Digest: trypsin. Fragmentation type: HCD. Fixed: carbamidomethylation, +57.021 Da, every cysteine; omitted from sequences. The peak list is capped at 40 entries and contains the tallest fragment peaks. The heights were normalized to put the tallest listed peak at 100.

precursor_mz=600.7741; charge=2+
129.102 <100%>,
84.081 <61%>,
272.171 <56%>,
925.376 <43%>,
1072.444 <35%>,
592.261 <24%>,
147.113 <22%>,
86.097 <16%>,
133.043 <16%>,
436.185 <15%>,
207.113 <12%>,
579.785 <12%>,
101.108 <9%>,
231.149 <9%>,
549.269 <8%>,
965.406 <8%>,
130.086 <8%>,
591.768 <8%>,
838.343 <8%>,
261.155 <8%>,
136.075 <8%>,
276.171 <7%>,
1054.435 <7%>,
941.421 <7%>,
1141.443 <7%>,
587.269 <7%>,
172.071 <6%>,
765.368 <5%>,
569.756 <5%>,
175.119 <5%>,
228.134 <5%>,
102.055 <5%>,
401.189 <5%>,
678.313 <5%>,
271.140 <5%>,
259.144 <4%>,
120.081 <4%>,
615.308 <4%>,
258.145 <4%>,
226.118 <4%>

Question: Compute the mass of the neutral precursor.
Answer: M = (m/z − 1.00728) × 2 = 1199.534 Da.

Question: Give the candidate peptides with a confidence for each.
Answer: KFSCEICEK
Confidence: very strong, 99%

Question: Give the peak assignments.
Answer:
- 129.10: y1-18
- 84.08: imm. K-17
- 1072.44: y8
- 592.26: prec-17^2
- 147.11: y1
- 86.10: imm. L/I
- 133.04: imm. C(cam)
- 436.19: y3
- 101.11: a1
- 549.27: y4
- 130.09: y1-17
- 591.77: prec-18^2
- 838.34: y6
- 276.17: b2
- 1054.44: b8
- 102.06: imm. E
- 678.31: y5
- 259.14: b2-17
- 120.08: imm. F
- 258.15: y2-18

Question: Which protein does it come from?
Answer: Zinc finger protein 652 (ZNF652, Q9Y2D9), residues 328 to 336; the same sequence is also encoded elsewhere (other genes: 1).

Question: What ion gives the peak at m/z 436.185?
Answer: Identity of m/z 436.185: y3 - the last 3 residues (CEK), charge 1+.